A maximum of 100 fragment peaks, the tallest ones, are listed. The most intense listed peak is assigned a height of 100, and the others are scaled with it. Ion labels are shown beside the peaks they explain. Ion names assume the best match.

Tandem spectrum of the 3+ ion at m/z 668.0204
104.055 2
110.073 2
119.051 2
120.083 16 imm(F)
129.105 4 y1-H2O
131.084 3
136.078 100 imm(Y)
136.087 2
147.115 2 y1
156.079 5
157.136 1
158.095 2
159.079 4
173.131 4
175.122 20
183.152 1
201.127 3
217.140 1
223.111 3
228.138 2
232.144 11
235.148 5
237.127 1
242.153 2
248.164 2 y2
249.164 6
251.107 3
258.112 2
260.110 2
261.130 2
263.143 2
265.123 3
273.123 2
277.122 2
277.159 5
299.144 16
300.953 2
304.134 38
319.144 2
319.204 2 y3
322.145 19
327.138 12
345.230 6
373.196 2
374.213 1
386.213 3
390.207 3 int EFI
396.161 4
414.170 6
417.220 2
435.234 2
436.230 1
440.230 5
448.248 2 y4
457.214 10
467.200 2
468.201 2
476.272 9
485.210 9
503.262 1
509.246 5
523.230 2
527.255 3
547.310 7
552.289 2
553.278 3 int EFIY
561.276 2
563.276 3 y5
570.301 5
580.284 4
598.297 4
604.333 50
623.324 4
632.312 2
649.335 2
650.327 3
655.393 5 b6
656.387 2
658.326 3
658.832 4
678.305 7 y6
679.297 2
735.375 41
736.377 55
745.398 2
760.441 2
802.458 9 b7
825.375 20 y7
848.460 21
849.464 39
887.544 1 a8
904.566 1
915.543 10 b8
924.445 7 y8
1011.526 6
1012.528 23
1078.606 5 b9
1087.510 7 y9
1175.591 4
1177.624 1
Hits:
* KIIGNEFIYVFDDEATK (0.99)
Mods: none
Elemental formula: C93H140N20O29
Mass error: +14.9 ppm
Intensity explained: 27%
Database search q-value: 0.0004
Taxon: Brochothrix thermosphacta
Neutral mass: 2001.039 Da
Residues the ladder does not order: K1-E6
Likely also present: ASYYLMGAMLGR/2 at m/z 666.84, with 159.079 [b2]; 175.122 [y1]; 232.144 [y2]; 322.145 [b3]; 345.230 [y3]; 476.272 [y4]; 485.210 [b4]; 547.310 [y5]; 598.297 [b5]; 604.333 [y6]; 735.375 [y7]; 848.460 [y8]; 1011.526 [y9]

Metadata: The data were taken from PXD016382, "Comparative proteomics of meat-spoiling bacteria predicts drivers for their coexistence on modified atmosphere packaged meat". Sample details: material: bacterial cells; medium: meat simulation medium; time: exponential growth phase. Digestion: trypsin. The measurements used Q Exactive HF-X as the mass spectrometer and HCD for fragmentation.